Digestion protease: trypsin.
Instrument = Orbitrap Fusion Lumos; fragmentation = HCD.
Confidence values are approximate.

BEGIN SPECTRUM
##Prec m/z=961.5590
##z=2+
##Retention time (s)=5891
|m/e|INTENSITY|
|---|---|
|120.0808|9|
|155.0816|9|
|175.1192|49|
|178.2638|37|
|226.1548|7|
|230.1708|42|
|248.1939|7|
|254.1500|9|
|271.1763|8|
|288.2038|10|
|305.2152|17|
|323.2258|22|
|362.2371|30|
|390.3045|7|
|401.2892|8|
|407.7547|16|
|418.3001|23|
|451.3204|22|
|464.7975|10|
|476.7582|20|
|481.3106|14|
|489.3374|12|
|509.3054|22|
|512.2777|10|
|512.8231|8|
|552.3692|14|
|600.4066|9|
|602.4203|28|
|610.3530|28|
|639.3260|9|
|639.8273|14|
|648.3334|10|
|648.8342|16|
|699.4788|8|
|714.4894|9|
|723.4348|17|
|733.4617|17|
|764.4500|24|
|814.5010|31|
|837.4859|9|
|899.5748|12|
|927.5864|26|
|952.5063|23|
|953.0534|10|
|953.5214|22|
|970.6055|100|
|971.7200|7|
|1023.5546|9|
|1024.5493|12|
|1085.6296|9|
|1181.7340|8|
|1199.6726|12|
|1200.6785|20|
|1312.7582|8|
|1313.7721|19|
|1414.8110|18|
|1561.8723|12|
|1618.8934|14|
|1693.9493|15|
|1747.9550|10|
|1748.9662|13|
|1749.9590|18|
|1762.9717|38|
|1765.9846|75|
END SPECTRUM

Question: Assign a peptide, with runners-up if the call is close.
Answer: (tmtpro)-GFTLNDAANSLLIIR (near certain, 99%)

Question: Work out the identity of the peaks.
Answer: 120.0808 is imm F; 175.1192 is y1; 271.1763 is y2-NH3; 288.2038 is y2; 305.2152 is whole tag; 362.2371 is b1; 401.2892 is y3; 481.3106 is a2; 509.3054 is b2; 610.3530 is b3; 714.4894 is y6; 723.4348 is b4; 837.4859 is b5; 899.5748 is y8; 952.5063 is b6; 953.0534 is prec-NH3++; 970.6055 is y9; 1023.5546 is b7; 1085.6296 is y10; 1199.6726 is y11; 1312.7582 is y12

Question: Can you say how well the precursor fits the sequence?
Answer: The error is +4.0 ppm relative to the theoretical m/z of 961.5552.

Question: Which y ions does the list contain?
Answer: y1, y2, y3, y6, y8, y9, y10, y11 and y12.